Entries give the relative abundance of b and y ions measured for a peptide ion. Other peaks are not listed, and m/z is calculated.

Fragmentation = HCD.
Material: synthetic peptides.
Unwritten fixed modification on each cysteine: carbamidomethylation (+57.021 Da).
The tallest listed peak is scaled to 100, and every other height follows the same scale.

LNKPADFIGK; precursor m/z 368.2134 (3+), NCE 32
(147.113, 19%)[y1] (159.113, 1%)[y3 2+] (204.134, 75%)[y2]
(228.134, 4%)[b2] (232.647, 1%)[y4 2+] (317.218, 31%)[y3]
(320.177, 1%)[b6 2+] (356.229, 1%)[b3] (374.205, 14%)[y7 2+]
(438.253, 6%)[y8 2+] (453.282, 1%)[b4] (464.287, 23%)[y4]
(495.274, 1%)[y9 2+] (524.319, 1%)[b5] (579.314, 15%)[y5]
(639.346, 3%)[b6] (650.351, 14%)[y6] (747.404, 100%)[y7]
(786.414, 3%)[b7]

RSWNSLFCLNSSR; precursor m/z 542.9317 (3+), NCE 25
(316.151, 11%)[b5 2+] (368.674, 10%)[y6 2+] (372.693, 9%)[b6 2+]
(442.208, 20%)[y7 2+] (463.226, 35%)[y4] (542.266, 100%)[y9 2+]
(544.263, 11%)[b4] (576.310, 59%)[y5] (631.295, 46%)[b5]
(736.341, 67%)[y6] (744.379, 72%)[b6] (883.409, 56%)[y7]
(891.447, 22%)[b7]

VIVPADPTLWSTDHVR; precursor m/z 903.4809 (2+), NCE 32
(175.119, 8%)[y1] (213.160, 86%)[b2] (274.187, 3%)[y2]
(312.228, 8%)[b3] (411.246, 24%)[y3] (507.262, 2%)[y8 2+]
(526.273, 5%)[y4] (606.312, 33%)[y10 2+] (627.321, 8%)[y5]
(663.826, 10%)[y11 2+] (714.353, 30%)[y6] (747.870, 52%)[y13 2+]
(797.405, 11%)[y14 2+] (900.432, 51%)[y7] (1013.516, 13%)[y8]
(1114.564, 8%)[y9] (1211.617, 100%)[y10] (1326.644, 10%)[y11]
(1397.681, 10%)[y12] (1494.734, 60%)[y13] (1593.802, 4%)[y14]

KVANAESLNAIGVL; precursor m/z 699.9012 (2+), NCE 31
(132.102, 17%)[y1] (228.171, 3%)[b2] (231.170, 30%)[y2]
(288.192, 10%)[y3] (299.208, 5%)[b3] (350.685, 2%)[b7 2+]
(401.276, 9%)[y4] (407.227, 3%)[b8 2+] (413.251, 4%)[b4]
(464.248, 55%)[b9 2+] (472.313, 1%)[y5] (484.288, 7%)[b5]
(499.767, 97%)[b10 2+] (556.309, 7%)[b11 2+] (584.820, 16%)[b12 2+]
(613.330, 15%)[b6] (634.354, 3%)[b13 2+] (700.362, 21%)[b7]
(813.446, 20%)[b8] (927.489, 28%)[b9] (998.527, 100%)[b10]
(1111.611, 28%)[b11] (1168.632, 73%)[b12] (1267.700, 3%)[b13]

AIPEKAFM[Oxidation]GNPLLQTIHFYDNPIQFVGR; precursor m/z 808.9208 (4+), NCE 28
(175.119, 6%)[y1] (185.128, 29%)[b2] (232.140, 9%)[y2]
(282.181, 1%)[b3] (331.209, 7%)[y3] (408.740, 15%)[y7 2+]
(465.761, 2%)[y8 2+] (478.277, 27%)[y4] (538.266, 2%)[b10 2+]
(606.336, 100%)[y5] (719.420, 9%)[y6] (720.053, 4%)[y18 3+]
(746.870, 14%)[y12 2+] (757.424, 4%)[b7] (768.389, 2%)[b20 3+]
(816.473, 18%)[y7] (853.936, 5%)[y14 2+] (904.460, 3%)[b8]
(917.965, 6%)[y15 2+] (930.516, 16%)[y8] (939.501, 2%)[b17 2+]
(941.486, 8%)[y24 3+] (974.507, 19%)[y16 2+] (1016.852, 56%)[y26 3+]
(1020.188, 2%)[b27 3+] (1031.049, 4%)[y17 2+] (1045.542, 7%)[y9]
(1075.524, 4%)[b10] (1079.576, 27%)[y18 2+] (1094.567, 2%)[b19 2+]
(1152.080, 2%)[b20 2+] (1165.108, 8%)[y20 2+] (1208.606, 13%)[y10]
(1209.102, 9%)[b21 2+] (1238.626, 2%)[y21 2+] (1312.160, 2%)[y22 2+]
(1347.678, 5%)[y23 2+] (1355.674, 13%)[y11] (1492.733, 10%)[y12]

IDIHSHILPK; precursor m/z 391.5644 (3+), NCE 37
(147.113, 43%)[y1] (229.118, 7%)[b2] (240.134, 2%)[b4 2+]
(244.166, 100%)[y2] (352.180, 1%)[b6 2+] (357.250, 10%)[y3]
(416.245, 3%)[y7 2+] (470.334, 2%)[y4] (479.261, 6%)[b4]
(566.293, 3%)[b5] (607.393, 2%)[y5] (694.425, 5%)[y6]
(703.352, 16%)[b6] (816.436, 3%)[b7] (831.484, 1%)[y7]

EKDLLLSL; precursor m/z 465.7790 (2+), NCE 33
(132.102, 63%)[y1] (219.134, 100%)[y2] (258.145, 7%)[b2]
(332.218, 4%)[y3] (373.172, 10%)[b3] (486.256, 10%)[b4]
(599.340, 13%)[b5] (712.424, 5%)[b6]

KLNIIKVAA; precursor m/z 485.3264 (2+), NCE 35
(161.092, 100%)[y2] (242.186, 69%)[b2] (260.160, 17%)[y3]
(356.229, 17%)[b3] (388.255, 61%)[y4] (405.284, 37%)[b7 2+]
(440.803, 29%)[b8 2+] (469.313, 53%)[b4] (501.340, 35%)[y5]
(582.397, 90%)[b5] (614.424, 9%)[y6] (710.492, 55%)[b6]
(728.466, 35%)[y7] (809.561, 27%)[b7] (841.551, 17%)[y8]

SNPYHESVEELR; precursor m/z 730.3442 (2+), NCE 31
(175.119, 13%)[y1] (202.082, 43%)[b2] (288.203, 38%)[y2]
(299.135, 19%)[b3] (417.246, 11%)[y3] (462.198, 2%)[b4]
(499.749, 64%)[y8 2+] (546.288, 7%)[y4] (581.280, 12%)[y9 2+]
(599.257, 9%)[b5] (629.807, 100%)[y10 2+] (645.357, 9%)[y5]
(686.828, 6%)[y11 2+] (728.300, 7%)[b6] (732.389, 55%)[y6]
(861.431, 74%)[y7] (998.490, 74%)[y8] (1161.553, 20%)[y9]
(1258.606, 22%)[y10]

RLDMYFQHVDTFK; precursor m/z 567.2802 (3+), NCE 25
(147.113, 93%)[y1] (294.181, 20%)[y2] (373.695, 30%)[y6 2+]
(385.219, 26%)[b3] (395.229, 40%)[y3] (510.256, 51%)[y4]
(511.259, 32%)[y8 2+] (516.260, 26%)[b4] (546.258, 62%)[b8 2+]
(595.792, 36%)[b9 2+] (609.324, 54%)[y5] (653.306, 86%)[b10 2+]
(658.311, 29%)[y10 2+] (679.323, 100%)[b5] (703.830, 39%)[b11 2+]
(746.383, 63%)[y6] (777.364, 35%)[b12 2+] (826.392, 40%)[b6]
(874.442, 19%)[y7] (954.450, 60%)[b7] (1021.510, 21%)[y8]